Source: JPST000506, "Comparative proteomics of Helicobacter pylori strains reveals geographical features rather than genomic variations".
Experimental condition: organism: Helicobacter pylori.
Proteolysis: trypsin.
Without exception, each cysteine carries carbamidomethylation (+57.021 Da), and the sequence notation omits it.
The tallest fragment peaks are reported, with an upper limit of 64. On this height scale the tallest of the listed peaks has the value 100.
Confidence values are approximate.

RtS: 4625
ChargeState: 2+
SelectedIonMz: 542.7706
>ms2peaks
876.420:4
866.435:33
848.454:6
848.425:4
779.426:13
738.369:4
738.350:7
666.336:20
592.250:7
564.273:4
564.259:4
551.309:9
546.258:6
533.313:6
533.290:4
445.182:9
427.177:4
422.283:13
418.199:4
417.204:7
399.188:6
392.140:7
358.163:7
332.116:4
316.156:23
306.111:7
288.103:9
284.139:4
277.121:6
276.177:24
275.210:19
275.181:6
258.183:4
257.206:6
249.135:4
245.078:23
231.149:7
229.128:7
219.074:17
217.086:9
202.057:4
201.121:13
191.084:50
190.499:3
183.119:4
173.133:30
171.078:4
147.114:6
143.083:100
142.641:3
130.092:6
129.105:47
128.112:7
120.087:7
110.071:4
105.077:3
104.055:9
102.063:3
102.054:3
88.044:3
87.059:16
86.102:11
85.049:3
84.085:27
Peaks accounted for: 102.05 imm E, 104.06 imm M, 147.11 y1, 191.08 a2, 219.07 b2, 258.18 y2-NH3, 275.21 y2, 288.10 b3-H2O, 306.11 b3, 358.16 int. IDE, 392.14 int. DEF, 422.28 y3, 533.31 y4-H2O, 551.31 y4, 666.34 y5, 779.43 y6, 848.45 y7-H2O, 866.44 y7
Candidates:
  SMSIDEFKK	0.99
Modifications: none; Monoisotopic mass: 1083.5270 Da; Mass error: -0.4 ppm; Matched intensity: 32%; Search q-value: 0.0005; Precursor neutral mass: 1083.527 Da; Residues the ladder does not order: S1-M2